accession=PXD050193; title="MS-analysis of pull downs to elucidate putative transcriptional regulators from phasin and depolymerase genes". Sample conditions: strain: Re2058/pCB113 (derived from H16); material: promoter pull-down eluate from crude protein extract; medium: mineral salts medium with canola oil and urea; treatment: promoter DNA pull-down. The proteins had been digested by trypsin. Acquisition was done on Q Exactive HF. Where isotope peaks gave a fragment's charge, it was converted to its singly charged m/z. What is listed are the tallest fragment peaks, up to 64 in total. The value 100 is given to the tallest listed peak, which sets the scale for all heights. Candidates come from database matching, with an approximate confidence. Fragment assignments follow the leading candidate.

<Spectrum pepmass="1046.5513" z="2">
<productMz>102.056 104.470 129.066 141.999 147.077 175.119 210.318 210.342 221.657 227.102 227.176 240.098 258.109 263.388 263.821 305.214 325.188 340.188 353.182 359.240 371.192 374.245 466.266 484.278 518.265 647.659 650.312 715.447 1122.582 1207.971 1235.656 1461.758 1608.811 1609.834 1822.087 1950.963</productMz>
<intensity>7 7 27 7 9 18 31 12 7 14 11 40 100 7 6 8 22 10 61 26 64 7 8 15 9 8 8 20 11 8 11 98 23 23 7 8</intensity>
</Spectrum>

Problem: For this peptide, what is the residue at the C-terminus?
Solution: R (arginine).

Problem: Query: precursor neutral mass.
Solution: 2091.088 Da, the result of (m/z minus 1.00728) times 2.

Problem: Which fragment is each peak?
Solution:
175.119  y(1)
359.240  y(3)
715.447  y(6)
1122.582  y(9)
1235.656  y(10)
1461.758  y(12)
258.109  b(2)
371.192  b(3)
484.278  b(4)
240.098  b(2)-H2O
353.182  b(3)-H2O
466.266  b(4)-H2O
102.056  a(1)
227.102  int. PE
227.176  int. II
340.188  int. PEI
374.245  int. IIF

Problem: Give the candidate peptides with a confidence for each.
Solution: EQIIFPEIEYDKIDALR, 0.99

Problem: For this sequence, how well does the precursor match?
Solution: The m/z calculates to 1046.5517, so the error is -0.4 ppm.

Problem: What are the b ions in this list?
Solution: b2, b3 and b4.

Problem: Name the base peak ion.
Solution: What appears at m/z 258.109 is b(2), namely the first 2 residues (EQ), charge 1+.